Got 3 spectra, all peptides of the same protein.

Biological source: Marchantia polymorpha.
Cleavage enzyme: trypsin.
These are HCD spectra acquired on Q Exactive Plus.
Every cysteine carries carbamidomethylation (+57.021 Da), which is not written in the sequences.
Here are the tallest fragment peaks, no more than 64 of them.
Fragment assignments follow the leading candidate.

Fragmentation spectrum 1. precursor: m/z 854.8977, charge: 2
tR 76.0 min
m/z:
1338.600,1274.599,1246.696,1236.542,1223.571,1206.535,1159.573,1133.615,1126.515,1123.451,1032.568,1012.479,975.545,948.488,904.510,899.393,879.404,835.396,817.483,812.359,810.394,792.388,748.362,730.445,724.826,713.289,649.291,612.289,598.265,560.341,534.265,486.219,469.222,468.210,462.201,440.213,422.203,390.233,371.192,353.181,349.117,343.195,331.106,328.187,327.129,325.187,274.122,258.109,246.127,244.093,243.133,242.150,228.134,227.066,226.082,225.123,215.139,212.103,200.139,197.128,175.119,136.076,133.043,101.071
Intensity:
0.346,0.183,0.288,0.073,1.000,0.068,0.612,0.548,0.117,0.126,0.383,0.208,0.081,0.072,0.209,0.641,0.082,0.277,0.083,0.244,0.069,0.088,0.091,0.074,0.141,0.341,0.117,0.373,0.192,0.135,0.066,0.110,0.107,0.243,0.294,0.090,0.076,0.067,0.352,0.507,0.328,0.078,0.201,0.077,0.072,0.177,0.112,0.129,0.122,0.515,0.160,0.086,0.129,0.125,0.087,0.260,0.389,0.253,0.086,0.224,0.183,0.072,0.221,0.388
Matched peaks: 175.119 y1 +R, 469.222 y3 +FM(ox), 598.265 y4 +E, 713.289 y5 +D, 812.359 y6 +V, 899.393 y7 +S, 1012.479 y8 +L, 1126.515 y9 +N, 1223.571 y10 +P, 612.289 y10 2+, 1338.600 y11 +D, 243.133 b2 +EL, 371.192 b3 +Q, 486.219 b4 +D, 810.394 b7 +PNL, 534.265 y4-CH4SO, 649.291 y5-CH4SO, 748.362 y6-CH4SO, 835.396 y7-CH4SO, 1159.573 y10-CH4SO, 1206.535 y10-NH3, 1274.599 y11-CH4SO, 724.826 y12-H2O 2+, 225.123 b2-H2O, 353.181 b3-H2O, 468.210 b4-H2O, 792.388 b7-H2O, 215.139 a2, 343.195 a3, 200.139 NL-CO internal, 212.103 PN internal, 228.134 NL internal, 242.150 LQ internal, 244.093 QD internal, 325.187 PNL internal, 327.129 DPN internal, 440.213 DPNL internal, 101.071 imm(Q)
Best hit: ELQDPNLSVDEFM(ox)R - 99%

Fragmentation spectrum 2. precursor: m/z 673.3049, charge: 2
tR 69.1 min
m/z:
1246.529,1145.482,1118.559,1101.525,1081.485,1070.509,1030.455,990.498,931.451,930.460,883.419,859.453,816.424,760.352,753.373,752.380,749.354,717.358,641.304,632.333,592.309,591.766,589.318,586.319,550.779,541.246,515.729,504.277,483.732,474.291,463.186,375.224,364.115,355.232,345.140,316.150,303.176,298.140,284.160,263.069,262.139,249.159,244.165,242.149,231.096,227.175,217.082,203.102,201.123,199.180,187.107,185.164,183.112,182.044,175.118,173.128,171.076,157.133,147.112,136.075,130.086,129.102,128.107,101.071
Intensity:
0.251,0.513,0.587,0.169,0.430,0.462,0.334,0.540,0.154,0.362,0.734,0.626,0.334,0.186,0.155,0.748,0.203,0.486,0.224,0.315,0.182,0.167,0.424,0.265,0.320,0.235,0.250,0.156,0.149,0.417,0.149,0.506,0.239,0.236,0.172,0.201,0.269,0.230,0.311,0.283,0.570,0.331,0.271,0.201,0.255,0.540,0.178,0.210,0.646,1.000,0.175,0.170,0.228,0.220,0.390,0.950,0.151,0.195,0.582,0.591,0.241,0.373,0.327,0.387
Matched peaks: 147.112 y1 +K, 262.139 y2 +D, 375.224 y3 +L, 474.291 y4 +V, 589.318 y5 +D, 752.380 y6 +Y, 883.419 y7 +M, 1030.455 y8 +M(ox), 515.729 y8 2+, 1145.482 y9 +D, 1246.529 y10 +T, 201.123 b2 +VT, 316.150 b3 +D, 463.186 b4 +M(ox), 129.102 y1-H2O, 130.086 y1-NH3, 483.732 y8-CH4SO 2+, 1081.485 y9-CH4SO, 183.112 b2-H2O, 298.140 b3-H2O, 173.128 a2, 641.304 prec-CH4SO 2+, 364.115 TDM(ox) internal, 136.075 imm(Y)
Best hit: VTDM(ox)MYDVLDK - 98%
Probable second peptide in the scan: IIQMNIQETVR (2+, m/z 672.87): 175.118 y1, 227.175 b2, 355.232 b3, 504.277 y4, 632.333 y5, 990.498 y8, 1118.559 y9

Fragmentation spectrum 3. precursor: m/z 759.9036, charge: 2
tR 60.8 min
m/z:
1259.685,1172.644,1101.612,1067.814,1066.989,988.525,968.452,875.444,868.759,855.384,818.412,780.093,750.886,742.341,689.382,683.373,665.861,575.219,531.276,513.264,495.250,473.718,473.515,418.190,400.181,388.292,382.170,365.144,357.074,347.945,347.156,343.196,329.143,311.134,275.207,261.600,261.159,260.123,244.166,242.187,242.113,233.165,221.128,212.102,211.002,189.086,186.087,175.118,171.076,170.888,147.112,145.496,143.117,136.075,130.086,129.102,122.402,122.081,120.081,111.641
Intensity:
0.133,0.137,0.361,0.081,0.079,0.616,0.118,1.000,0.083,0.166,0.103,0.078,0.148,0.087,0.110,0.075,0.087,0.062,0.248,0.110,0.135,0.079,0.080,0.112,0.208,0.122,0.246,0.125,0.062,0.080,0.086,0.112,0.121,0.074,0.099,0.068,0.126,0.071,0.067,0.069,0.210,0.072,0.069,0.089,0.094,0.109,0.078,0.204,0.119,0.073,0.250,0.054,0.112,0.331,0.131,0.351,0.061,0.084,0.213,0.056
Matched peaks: 147.112 y1 +K, 275.207 y2 +K, 388.292 y3 +L, 689.382 y6 +GED, 875.444 y8 +GE, 988.525 y9 +L, 1101.612 y10 +L, 1172.644 y11 +A, 1259.685 y12 +S, 665.861 y13 2+ +A, 189.086 b2 +ST, 260.123 b3 +A, 347.156 b4 +S, 418.190 b5 +A, 531.276 b6 +L, 129.102 y1-H2O, 130.086 y1-NH3, 171.076 b2-H2O, 242.113 b3-H2O, 329.143 b4-H2O, 400.181 b5-H2O, 513.264 b6-H2O, 683.373 b8-H2O, 242.187 LK internal, 343.196 ASAL internal
Best hit: STASALLGEGEDLKK - 99%

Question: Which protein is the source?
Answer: ACT domain-containing protein (AXG93_3491s1010, A0A176VPN1).

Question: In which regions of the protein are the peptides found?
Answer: VTDMMYDVLDK (140-150), STASALLGEGEDLKK (171-185), ELQDPNLSVDEFMR (822-835).

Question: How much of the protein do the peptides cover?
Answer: 4% (40 of 937 residues).